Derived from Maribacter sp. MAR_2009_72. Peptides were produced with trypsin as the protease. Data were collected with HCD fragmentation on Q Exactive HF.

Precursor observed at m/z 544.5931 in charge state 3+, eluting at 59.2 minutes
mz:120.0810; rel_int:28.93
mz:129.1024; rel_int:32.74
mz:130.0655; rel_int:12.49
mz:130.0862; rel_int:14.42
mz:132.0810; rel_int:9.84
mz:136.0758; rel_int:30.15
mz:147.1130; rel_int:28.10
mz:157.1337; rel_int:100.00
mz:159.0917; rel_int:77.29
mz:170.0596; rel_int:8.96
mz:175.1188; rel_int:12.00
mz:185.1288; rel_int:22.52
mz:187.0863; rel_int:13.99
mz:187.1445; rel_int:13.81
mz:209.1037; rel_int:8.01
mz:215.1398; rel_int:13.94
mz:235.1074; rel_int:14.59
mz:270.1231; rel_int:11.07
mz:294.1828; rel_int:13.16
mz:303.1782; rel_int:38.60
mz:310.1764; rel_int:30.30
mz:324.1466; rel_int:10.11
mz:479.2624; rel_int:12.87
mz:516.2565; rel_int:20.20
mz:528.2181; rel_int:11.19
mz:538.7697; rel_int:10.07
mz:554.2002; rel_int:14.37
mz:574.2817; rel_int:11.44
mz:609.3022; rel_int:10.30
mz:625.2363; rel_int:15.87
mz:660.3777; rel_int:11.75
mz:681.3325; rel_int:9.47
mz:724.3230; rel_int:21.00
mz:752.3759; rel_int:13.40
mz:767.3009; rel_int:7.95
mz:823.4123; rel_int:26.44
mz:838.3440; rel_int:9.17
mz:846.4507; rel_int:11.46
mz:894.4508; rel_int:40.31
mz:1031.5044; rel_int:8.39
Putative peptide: ALDDWHAAAAMANFK - 99%
Modifications: none
Chemical formula: C73H106N20O21S
Theoretical neutral mass: 1630.7562 Da
Intensity explained: 63%
Cleavages seen: 10 of 14
Measured neutral mass: 1630.757 Da
Order not shown by the fragments: A1-L2, A10-M11, A12-N13
What each peak is: 147.1130 -> y1 | 294.1828 -> y2 | 479.2624 -> y4 | 681.3325 -> y6 | 752.3759 -> y7 | 823.4123 -> y8 | 894.4508 -> y9 | 1031.5044 -> y10 | 516.2565 -> y10^2 | 609.3022 -> y11^2 | 724.3230 -> y13^2 | 185.1288 -> b2 | 129.1024 -> y1-H2O | 130.0862 -> y1-NH3 | 157.1337 -> a2 | 209.1037 -> int(HA) | 324.1466 -> int(WH) | 554.2002 -> int(DDWH) | 120.0810 -> imm. F | 159.0917 -> imm. W